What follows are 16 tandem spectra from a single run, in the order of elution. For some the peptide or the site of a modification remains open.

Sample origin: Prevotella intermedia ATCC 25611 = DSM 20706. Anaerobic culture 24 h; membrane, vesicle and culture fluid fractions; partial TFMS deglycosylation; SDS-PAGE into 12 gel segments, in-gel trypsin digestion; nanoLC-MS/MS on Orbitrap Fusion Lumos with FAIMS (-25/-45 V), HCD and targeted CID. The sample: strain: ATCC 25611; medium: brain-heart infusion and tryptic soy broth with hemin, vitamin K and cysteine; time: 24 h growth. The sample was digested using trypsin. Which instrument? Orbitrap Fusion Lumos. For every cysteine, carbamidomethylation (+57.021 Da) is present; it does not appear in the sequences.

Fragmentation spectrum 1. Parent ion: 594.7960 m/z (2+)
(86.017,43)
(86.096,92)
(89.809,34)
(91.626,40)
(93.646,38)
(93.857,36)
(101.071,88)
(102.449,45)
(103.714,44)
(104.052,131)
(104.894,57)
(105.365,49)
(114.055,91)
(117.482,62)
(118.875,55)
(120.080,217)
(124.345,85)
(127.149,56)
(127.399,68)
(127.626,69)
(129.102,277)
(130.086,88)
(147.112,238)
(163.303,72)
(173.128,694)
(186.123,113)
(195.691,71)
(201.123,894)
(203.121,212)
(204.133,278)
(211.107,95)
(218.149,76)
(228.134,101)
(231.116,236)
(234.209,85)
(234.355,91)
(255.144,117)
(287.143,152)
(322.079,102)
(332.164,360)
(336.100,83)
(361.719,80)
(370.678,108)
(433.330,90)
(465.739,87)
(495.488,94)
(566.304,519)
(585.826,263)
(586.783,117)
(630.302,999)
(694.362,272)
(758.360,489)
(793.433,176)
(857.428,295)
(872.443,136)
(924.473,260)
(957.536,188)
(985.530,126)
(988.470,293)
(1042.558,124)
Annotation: 630.302 y5, 758.360 y6, 857.428 y7, 988.470 y8, 201.123 b2, 332.164 b3, 255.144 y2-NH3, 566.304 y5-CH4SO, 694.362 y6-CH4SO, 793.433 y7-CH4SO, 924.473 y8-CH4SO, 173.128 a2, 203.121 internal-VM-CO, 228.134 internal-VQ, 231.116 internal-VM, 101.071 Q immonium, 104.052 M immonium
Top hit: TVMVQPNM[Oxidation]PR
Posterior probability: 90%
Other candidates: -
Theoretical neutral mass: 1187.5791 Da
Cleavages seen: 4 of 9
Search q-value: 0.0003

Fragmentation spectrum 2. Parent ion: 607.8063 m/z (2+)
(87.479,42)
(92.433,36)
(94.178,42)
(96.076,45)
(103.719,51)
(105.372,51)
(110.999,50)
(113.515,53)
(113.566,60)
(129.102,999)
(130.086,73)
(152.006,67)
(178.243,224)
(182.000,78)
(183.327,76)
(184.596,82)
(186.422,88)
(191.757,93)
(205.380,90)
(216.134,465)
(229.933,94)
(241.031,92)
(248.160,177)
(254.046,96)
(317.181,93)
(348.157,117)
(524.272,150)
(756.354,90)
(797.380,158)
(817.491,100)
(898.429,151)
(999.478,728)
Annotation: 248.160 y2, 524.272 y4, 797.380 y6, 898.429 y7, 999.478 y8, 216.134 b2, 317.181 b3, 129.102 y1-H2O, 130.086 y1-NH3
Top hit: SKTTSWFETK
Posterior probability: 99%
Other candidates: -
Theoretical neutral mass: 1213.5979 Da
Cleavages seen: 5 of 9
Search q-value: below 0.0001

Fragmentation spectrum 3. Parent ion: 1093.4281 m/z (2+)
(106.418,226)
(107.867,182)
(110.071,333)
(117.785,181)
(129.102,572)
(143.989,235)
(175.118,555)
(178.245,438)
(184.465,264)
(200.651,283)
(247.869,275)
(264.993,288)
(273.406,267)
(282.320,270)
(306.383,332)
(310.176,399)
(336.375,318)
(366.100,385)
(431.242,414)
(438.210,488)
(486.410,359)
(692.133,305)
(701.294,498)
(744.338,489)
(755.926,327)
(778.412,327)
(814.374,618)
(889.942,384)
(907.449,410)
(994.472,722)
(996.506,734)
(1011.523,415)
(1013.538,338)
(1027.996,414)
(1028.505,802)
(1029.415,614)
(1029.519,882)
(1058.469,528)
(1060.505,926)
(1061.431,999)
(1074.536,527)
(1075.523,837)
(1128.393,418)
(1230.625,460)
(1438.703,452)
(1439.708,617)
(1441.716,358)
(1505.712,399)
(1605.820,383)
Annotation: 310.176 y2, 701.294 y6, 814.374 y7, 1058.469 y9, 1128.393 b9, 129.102 y1-H2O, 994.472 y9-CH4SO, 744.338 b7-CH4SO, 1061.431 p-CH4SO²⁺
Top hit: KGCISM[Oxidation]DCCPM[Oxidation]LCGSSYK
Posterior probability: 60%
Other candidates: -

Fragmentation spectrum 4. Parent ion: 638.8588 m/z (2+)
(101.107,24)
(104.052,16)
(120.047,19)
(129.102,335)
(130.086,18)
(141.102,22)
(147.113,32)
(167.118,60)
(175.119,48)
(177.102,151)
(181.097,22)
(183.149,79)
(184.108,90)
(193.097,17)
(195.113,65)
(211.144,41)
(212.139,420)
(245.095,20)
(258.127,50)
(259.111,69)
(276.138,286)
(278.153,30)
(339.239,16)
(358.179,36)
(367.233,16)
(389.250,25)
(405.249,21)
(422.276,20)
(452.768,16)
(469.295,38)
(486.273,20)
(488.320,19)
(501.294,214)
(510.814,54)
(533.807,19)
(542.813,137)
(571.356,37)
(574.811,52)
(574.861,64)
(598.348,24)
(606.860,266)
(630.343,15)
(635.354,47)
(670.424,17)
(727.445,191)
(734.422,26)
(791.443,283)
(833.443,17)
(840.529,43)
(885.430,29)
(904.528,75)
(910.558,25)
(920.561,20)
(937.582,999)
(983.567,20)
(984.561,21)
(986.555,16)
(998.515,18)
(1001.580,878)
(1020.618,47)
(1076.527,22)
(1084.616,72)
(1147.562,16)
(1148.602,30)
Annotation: 175.119 y1, 389.250 y3, 488.320 y4, 635.354 y5, 734.422 y6, 791.443 y7, 904.528 y8, 452.768 y8²⁺, 1001.580 y9, 501.294 y9²⁺, 574.811 y10²⁺, 276.138 b2, 486.273 b4, 571.356 y5-CH4SO, 670.424 y6-CH4SO, 727.445 y7-CH4SO, 840.529 y8-CH4SO, 937.582 y9-CH4SO, 983.567 y9-H2O, 984.561 y9-NH3, 469.295 y9-CH4SO²⁺, 1084.616 y10-CH4SO, 542.813 y10-CH4SO²⁺, 212.139 b2-CH4SO, 258.127 b2-H2O, 259.111 b2-NH3, 422.276 b4-CH4SO, 101.107 a1, 606.860 p-CH4SO²⁺, 630.343 p-NH3²⁺, 358.179 internal-M[Oxidation]PI, 367.233 internal-PIGV, 104.052 M immonium
Top hit: KM[Oxidation]PIGVM[Oxidation]VTLR
Posterior probability: 99%
Other candidates: -
Theoretical neutral mass: 1275.7043 Da
Cleavages seen: 9 of 10
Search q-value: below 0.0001
Probable co-eluting peptide: KANELEAEIMK, charge 2, m/z 638.33; its peaks: 147.113 y1, 278.153 y2, 833.443 y7, 885.430 b8, 998.515 b9, 1076.527 y9, 1147.562 y10

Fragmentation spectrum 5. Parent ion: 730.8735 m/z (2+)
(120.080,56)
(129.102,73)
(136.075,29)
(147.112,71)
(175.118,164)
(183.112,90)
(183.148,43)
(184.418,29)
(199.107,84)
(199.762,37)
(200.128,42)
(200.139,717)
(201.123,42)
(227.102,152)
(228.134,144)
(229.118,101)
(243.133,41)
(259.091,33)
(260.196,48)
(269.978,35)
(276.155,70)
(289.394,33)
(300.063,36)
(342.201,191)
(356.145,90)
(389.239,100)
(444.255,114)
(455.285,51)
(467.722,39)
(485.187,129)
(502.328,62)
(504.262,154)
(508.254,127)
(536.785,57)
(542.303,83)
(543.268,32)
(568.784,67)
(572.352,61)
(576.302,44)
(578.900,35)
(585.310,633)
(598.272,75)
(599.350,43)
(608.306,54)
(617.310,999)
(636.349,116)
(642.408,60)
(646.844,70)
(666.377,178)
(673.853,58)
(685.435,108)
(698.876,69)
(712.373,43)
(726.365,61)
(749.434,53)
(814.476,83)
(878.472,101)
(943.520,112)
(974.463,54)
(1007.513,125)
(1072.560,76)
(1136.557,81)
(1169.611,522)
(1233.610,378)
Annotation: 175.118 y1, 508.254 y4, 636.349 y5, 749.434 y6, 878.472 y7, 1007.513 y8, 504.262 y8²⁺, 1136.557 y9, 568.784 y9²⁺, 1233.610 y10, 617.310 y10²⁺, 673.853 y11²⁺, 228.134 b2, 444.255 y4-CH4SO, 572.352 y5-CH4SO, 685.435 y6-CH4SO, 814.476 y7-CH4SO, 943.520 y8-CH4SO, 1072.560 y9-CH4SO, 536.785 y9-CH4SO²⁺, 1169.611 y10-CH4SO, 585.310 y10-CH4SO²⁺, 608.306 y10-H2O²⁺, 200.139 a2, 698.876 p-CH4SO²⁺, 199.107 internal-PE-CO, 227.102 internal-PE, 243.133 internal-EL, 259.091 internal-EE, 356.145 internal-PEE, 485.187 internal-PEEE, 598.272 internal-PEEEL, 726.365 internal-PEEELK
Top hit: NLPEEELKSVM[Oxidation]R
Posterior probability: 99%
Other candidates: -
Theoretical neutral mass: 1459.7341 Da
Cleavages seen: 9 of 11
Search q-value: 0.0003

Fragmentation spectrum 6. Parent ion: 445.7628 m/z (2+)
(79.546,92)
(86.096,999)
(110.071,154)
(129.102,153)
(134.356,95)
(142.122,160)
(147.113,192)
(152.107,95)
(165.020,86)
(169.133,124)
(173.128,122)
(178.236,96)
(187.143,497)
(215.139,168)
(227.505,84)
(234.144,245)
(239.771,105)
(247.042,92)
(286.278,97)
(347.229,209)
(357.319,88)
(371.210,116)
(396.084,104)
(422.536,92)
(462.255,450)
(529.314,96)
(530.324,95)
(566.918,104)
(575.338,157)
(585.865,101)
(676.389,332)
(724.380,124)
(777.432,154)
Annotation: 147.113 y1, 234.144 y2, 347.229 y3, 462.255 y4, 575.338 y5, 676.389 y6, 777.432 y7, 215.139 b2, 129.102 y1-H2O, 187.143 a2, 86.096 L/I immonium
Top hit: LTTIDLSK
Posterior probability: 99%
Other candidates: -
Theoretical neutral mass: 889.5120 Da
Cleavages seen: 7 of 7
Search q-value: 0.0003

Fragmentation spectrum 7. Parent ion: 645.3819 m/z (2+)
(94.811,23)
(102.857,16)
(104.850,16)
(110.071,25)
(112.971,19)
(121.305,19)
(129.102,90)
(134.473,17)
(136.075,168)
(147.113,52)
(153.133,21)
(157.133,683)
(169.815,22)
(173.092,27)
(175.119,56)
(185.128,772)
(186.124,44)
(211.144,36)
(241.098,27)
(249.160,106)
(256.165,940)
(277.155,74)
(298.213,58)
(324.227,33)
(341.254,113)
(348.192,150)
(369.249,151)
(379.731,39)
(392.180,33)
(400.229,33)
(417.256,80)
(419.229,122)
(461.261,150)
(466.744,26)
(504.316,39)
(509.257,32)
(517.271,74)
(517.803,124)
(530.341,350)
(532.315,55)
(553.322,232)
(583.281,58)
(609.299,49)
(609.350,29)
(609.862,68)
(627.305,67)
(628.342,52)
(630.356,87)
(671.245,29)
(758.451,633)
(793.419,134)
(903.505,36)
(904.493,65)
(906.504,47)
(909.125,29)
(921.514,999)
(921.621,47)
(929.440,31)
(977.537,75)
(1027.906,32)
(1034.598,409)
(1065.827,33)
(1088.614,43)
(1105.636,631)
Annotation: 147.113 y1, 417.256 y3, 530.341 y4, 758.451 y6, 379.731 y6²⁺, 921.514 y7, 461.261 y7²⁺, 1034.598 y8, 517.803 y8²⁺, 1105.636 y9, 553.322 y9²⁺, 609.862 y10²⁺, 185.128 b2, 256.165 b3, 369.249 b4, 532.315 b5, 129.102 y1-H2O, 400.229 y3-NH3, 628.342 y5-NH3, 903.505 y7-H2O, 904.493 y7-NH3, 1088.614 y9-NH3, 157.133 a2, 341.254 a4, 504.316 a5, 249.160 internal-LY-CO, 277.155 internal-LY, 298.213 internal-IAL, 348.192 internal-ALY, 392.180 internal-YLD, 136.075 Y immonium
Top hit: AIALYLDLNRK
Posterior probability: 99%
Other candidates: -
Theoretical neutral mass: 1288.7503 Da
Cleavages seen: 8 of 10
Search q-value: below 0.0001

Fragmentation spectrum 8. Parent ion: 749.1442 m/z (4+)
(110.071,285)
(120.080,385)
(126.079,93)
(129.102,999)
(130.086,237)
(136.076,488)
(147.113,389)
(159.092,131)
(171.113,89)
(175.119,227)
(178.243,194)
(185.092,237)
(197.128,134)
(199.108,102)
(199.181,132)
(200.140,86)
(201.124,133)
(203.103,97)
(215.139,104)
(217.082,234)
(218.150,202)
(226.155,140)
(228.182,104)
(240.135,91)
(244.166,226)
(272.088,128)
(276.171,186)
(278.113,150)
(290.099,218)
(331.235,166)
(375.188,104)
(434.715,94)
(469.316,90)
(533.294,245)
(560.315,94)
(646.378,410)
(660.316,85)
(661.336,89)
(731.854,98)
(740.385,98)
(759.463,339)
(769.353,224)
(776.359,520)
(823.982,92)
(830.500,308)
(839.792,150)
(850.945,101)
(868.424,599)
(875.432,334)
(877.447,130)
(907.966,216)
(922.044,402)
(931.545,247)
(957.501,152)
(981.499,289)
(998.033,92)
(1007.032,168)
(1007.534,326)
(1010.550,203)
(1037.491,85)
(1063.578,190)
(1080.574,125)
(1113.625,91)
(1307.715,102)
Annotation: 147.113 y1, 218.150 y2, 331.235 y3, 533.294 y5, 646.378 y6, 759.463 y7, 830.500 y8, 931.545 y9, 850.945 y16²⁺, 907.966 y17²⁺, 957.501 y18²⁺, 1007.032 y19²⁺, 1063.578 y20²⁺, 217.082 b2, 769.353 b6, 868.424 b7, 434.715 b7²⁺, 981.499 b8, 1080.574 b9, 129.102 y1-H2O, 130.086 y1-NH3, 200.140 y2-H2O, 201.124 y2-NH3, 998.033 y19-H2O²⁺, 185.092 internal-TT-H2O, 203.103 internal-TT, 272.088 internal-SSD-H2O, 276.171 internal-FK, 278.113 internal-YN, 290.099 internal-SSD, 110.071 H immonium, 120.080 F immonium, 136.076 Y immonium, 1007.534 y19²⁺ isotope
Top hit: TDFKYNVIVVNNHSSDKTTAILSDIAK
Posterior probability: 99%
Other candidates: -
Theoretical neutral mass: 2992.5506 Da
Cleavages seen: 15 of 26
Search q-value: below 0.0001

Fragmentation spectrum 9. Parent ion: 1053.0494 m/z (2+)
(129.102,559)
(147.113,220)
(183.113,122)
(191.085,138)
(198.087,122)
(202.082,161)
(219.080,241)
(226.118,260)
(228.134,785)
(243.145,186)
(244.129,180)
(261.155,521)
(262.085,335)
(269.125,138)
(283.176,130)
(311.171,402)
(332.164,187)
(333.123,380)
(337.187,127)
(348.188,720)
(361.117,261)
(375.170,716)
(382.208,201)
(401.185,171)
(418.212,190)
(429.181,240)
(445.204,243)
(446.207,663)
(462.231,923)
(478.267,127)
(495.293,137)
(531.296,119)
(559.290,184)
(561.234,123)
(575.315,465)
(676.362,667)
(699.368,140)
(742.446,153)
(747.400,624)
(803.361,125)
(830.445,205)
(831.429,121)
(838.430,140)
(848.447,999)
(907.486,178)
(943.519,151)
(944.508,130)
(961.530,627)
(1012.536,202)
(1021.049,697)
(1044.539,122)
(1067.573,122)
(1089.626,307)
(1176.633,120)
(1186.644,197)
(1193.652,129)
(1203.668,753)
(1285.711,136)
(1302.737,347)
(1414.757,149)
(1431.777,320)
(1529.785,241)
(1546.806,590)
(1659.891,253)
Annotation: 147.113 y1, 261.155 y2, 348.188 y3, 462.231 y4, 575.315 y5, 676.362 y6, 747.400 y7, 848.447 y8, 961.530 y9, 1089.626 y10, 1203.668 y11, 1302.737 y12, 1431.777 y13, 1546.806 y14, 1659.891 y15, 830.445 y15²⁺, 228.134 b2, 375.170 b3, 446.207 b4, 559.290 b5, 803.361 b7, 129.102 y1-H2O, 243.145 y2-H2O, 244.129 y2-NH3, 445.204 y4-NH3, 943.519 y9-H2O, 944.508 y9-NH3, 1186.644 y11-NH3, 1285.711 y12-NH3, 1414.757 y13-NH3, 1529.785 y14-NH3, 311.171 b3-CH4SO, 382.208 b4-CH4SO, 429.181 b4-NH3, 495.293 b5-CH4SO, 838.430 b8-CH4SO, 1193.652 b11-CH4SO, 418.212 a4, 531.296 a5, 1021.049 p-CH4SO²⁺, 1044.539 p-NH3²⁺, 191.085 internal-M[Oxidation]A-CO, 202.082 internal-NS, 219.080 internal-M[Oxidation]A, 262.085 internal-NM[Oxidation], 332.164 internal-M[Oxidation]AL, 333.123 internal-NM[Oxidation]A
Top hit: LNM[Oxidation]ALDEVNKLTATLNSNK
Posterior probability: 99%
Other candidates: -
Theoretical neutral mass: 2104.0834 Da
Cleavages seen: 17 of 18
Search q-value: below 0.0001

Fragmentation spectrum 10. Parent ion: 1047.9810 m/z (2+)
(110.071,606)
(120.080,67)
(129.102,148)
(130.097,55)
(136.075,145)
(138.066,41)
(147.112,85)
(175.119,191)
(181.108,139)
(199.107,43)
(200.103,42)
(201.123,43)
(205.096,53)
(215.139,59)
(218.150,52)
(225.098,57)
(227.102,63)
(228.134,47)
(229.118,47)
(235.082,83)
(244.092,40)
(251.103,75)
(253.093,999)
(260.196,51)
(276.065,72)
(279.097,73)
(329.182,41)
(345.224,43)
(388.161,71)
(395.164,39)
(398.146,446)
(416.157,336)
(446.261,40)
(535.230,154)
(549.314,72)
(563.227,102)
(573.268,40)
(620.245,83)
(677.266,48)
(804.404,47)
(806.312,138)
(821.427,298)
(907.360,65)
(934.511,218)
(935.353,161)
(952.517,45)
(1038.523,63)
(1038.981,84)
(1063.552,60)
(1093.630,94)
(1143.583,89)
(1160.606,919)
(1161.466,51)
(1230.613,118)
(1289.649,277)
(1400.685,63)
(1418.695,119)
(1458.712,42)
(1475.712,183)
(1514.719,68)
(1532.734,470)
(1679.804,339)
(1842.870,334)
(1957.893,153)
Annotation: 175.119 y1, 345.224 y3, 549.314 y5, 821.427 y8, 934.511 y9, 1063.552 y10, 1160.606 y11, 1289.649 y12, 1418.695 y13, 1475.712 y14, 1532.734 y15, 1679.804 y16, 1842.870 y17, 1957.893 y18, 253.093 b2, 416.157 b3, 563.227 b4, 620.245 b5, 677.266 b6, 806.312 b7, 935.353 b8, 804.404 y8-NH3, 1143.583 y11-NH3, 1400.685 y13-H2O, 1514.719 y15-H2O, 235.082 b2-H2O, 398.146 b3-H2O, 225.098 a2, 388.161 a3, 535.230 a4, 907.360 a8, 1038.981 p-H2O²⁺, 199.107 internal-EP-CO, 205.096 internal-FG, 227.102 internal-EP, 244.092 internal-GGE, 251.103 internal-DY-CO, 279.097 internal-DY, 110.071 H immonium, 120.080 F immonium, 136.075 Y immonium
Top hit: HDYFGGEEPEIGTNGFGLR
Posterior probability: 99%
Other candidates: -
Theoretical neutral mass: 2093.9443 Da
Cleavages seen: 14 of 18
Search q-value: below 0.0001

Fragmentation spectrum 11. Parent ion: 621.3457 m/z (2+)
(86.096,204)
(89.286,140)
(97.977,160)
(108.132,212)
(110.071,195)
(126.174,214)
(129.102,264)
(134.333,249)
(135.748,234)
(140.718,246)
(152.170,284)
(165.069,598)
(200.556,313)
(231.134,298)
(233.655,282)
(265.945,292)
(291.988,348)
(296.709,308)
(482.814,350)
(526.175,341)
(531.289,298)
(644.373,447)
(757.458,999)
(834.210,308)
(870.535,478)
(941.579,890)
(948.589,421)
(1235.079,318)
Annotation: 531.289 y4, 644.373 y5, 757.458 y6, 870.535 y7, 941.579 y8, 86.096 L/I immonium
Top hit: NGEALLLENLR
Posterior probability: 99%
Other candidates: -
Theoretical neutral mass: 1240.6776 Da
Cleavages seen: 5 of 10
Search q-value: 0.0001

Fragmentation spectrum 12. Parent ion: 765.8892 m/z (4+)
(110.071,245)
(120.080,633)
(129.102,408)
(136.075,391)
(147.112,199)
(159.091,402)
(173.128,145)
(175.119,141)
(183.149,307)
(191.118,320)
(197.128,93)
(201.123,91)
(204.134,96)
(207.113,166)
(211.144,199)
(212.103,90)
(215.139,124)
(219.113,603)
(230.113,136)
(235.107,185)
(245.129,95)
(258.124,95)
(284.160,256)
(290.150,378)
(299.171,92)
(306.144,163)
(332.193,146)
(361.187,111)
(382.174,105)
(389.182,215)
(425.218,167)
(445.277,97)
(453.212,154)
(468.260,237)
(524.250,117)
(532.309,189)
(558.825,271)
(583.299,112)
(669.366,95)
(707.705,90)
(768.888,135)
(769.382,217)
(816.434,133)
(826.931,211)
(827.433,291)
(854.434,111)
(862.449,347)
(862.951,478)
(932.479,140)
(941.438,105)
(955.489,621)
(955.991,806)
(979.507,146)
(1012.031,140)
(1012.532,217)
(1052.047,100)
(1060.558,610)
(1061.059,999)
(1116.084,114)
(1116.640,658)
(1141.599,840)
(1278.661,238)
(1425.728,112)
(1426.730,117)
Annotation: 147.112 y1, 204.134 y2, 332.193 y3, 445.277 y4, 532.309 y5, 669.366 y6, 816.434 y7, 1141.599 y10, 1278.661 y11, 1425.728 y12, 826.931 y14²⁺, 862.449 y15²⁺, 955.489 y16²⁺, 1012.031 y17²⁺, 1060.558 y18²⁺, 219.113 b2, 290.150 b3, 453.212 b4, 524.250 b5, 941.438 b9, 129.102 y1-H2O, 768.888 y13-NH3²⁺, 1052.047 y18-NH3²⁺, 191.118 a2, 425.218 a4, 173.128 internal-SL-CO, 183.149 internal-PL-CO, 201.123 internal-SL, 207.113 internal-AY-CO, 211.144 internal-PL, 212.103 internal-TQ-H2O, 230.113 internal-TQ, 235.107 internal-AY, 258.124 internal-WA, 299.171 internal-AVQ, 306.144 internal-AAY, 468.260 internal-PLWA, 110.071 H immonium, 120.080 F immonium, 136.075 Y immonium, 159.091 W immonium, 827.433 y14²⁺ isotope, 862.951 y15²⁺ isotope, 955.991 y16²⁺ isotope, 1012.532 y17²⁺ isotope, 1061.059 y18²⁺ isotope, 1426.730 y12 isotope
Top hit: FAAYASTTQPLWAVQFHPEVFHSLQGK
Posterior probability: 99%
Other candidates: -
Theoretical neutral mass: 3059.5294 Da
Cleavages seen: 19 of 26
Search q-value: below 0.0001

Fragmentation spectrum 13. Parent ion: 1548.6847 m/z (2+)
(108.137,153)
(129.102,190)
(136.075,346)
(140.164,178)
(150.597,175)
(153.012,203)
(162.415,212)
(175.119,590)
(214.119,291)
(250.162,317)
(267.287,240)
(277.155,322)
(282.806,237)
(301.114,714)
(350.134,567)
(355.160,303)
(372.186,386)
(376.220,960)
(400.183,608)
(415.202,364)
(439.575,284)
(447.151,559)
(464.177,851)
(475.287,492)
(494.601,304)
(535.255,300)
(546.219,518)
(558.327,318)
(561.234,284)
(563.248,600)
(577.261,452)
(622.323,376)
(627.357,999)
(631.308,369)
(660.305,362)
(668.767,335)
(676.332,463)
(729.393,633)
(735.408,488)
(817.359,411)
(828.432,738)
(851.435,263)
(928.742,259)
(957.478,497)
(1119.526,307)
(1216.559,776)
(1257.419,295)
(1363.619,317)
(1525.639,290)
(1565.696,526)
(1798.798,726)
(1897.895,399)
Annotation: 175.119 y1, 627.357 y5, 828.432 y8, 957.478 y9, 1216.559 y12, 1363.619 y13, 1798.798 y17, 817.359 b7-NH3, 415.202 internal-PVM[Oxidation]A
Top hit: FFNDNPVM[Oxidation]AM[Oxidation]VSFSNFGSDEGGSPQQVR
Posterior probability: 90%
Other candidates: -
Theoretical neutral mass: 3095.3389 Da
Cleavages seen: 7 of 27
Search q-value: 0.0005

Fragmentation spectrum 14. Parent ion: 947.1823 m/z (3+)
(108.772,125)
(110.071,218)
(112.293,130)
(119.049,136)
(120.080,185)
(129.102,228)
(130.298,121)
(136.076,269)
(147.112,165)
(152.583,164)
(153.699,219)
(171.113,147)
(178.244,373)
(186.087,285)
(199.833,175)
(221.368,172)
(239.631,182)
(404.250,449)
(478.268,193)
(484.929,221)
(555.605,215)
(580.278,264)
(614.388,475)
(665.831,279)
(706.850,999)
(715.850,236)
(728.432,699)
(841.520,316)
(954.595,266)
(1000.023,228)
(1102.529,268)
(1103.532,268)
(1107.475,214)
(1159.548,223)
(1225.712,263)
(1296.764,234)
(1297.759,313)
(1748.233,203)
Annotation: 147.112 y1, 404.250 y4, 614.388 y6, 728.432 y7, 841.520 y8, 954.595 y9, 1225.712 y12, 1296.764 y13, 186.087 b2, 1102.529 b10, 1159.548 b11, 580.278 b11²⁺, 715.850 b14²⁺, 1000.023 b20²⁺, 129.102 y1-H2O, 706.850 b14-H2O²⁺, 171.113 internal-IG, 110.071 H immonium, 1103.532 b10 isotope, 1297.759 y13 isotope
Top hit: GQTEDIHHAIGLGTIAGDVLINPLGLSK
Posterior probability: 90%
Other candidates: -
Theoretical neutral mass: 2838.5240 Da
Cleavages seen: 12 of 27
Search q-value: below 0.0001

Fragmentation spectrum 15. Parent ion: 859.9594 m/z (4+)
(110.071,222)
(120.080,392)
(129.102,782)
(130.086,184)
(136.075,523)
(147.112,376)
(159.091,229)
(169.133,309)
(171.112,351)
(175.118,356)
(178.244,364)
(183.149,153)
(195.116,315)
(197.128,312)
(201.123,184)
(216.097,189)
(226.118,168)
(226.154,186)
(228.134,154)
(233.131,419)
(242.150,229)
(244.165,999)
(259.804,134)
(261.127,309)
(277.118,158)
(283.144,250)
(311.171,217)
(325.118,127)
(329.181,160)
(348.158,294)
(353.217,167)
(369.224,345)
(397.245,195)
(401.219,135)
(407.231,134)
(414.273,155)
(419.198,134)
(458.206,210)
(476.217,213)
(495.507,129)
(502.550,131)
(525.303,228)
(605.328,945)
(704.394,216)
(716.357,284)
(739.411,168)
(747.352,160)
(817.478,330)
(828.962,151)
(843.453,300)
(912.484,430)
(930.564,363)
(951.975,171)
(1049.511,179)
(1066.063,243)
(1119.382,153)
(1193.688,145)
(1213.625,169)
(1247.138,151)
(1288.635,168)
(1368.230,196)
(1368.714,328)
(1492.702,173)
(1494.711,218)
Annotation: 147.112 y1, 244.165 y2, 407.231 y3, 605.328 y5, 704.394 y6, 817.478 y7, 930.564 y8, 1368.230 y24²⁺, 912.484 y24³⁺, 171.112 b2, 242.150 b3, 329.181 b4, 129.102 y1-H2O, 130.086 y1-NH3, 226.154 y2-H2O, 311.171 b4-H2O, 525.303 b6-CH4SO, 216.097 internal-GAS, 348.158 internal-SLM[Oxidation], 419.198 internal-ASLM[Oxidation], 120.080 F immonium, 136.075 Y immonium
Top hit: LGASLM[Oxidation]IPVDEFNRFTISADANKLLVPTYPK
Posterior probability: 90%
Other candidates: -
Theoretical neutral mass: 3435.8112 Da
Cleavages seen: 11 of 30
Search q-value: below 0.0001

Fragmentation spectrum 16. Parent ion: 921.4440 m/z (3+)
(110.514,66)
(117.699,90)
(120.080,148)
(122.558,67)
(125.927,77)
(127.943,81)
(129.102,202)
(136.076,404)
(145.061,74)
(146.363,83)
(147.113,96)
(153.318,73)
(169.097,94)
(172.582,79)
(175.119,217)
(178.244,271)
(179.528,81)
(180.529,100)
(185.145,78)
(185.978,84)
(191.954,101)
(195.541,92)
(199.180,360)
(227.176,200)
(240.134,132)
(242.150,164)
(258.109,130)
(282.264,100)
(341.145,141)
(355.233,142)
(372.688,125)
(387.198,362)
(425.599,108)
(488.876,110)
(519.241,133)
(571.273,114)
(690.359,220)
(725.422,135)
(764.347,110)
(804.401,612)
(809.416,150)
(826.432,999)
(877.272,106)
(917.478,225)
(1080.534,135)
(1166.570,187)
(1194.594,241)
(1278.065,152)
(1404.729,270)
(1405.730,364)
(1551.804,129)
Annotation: 175.119 y1, 387.198 y3, 690.359 y6, 804.401 y7, 917.478 y8, 1080.534 y9, 1194.594 y10, 1404.729 y12, 1551.804 y13, 145.061 b2, 240.134 b3-H2O, 120.080 F immonium, 136.076 Y immonium, 1405.730 y12 isotope
Top hit: GSLDAEFTM[Oxidation]DKFPLNYINGFVPDR
Posterior probability: 90%
Other candidates: -
Theoretical neutral mass: 2761.3058 Da
Cleavages seen: 10 of 23
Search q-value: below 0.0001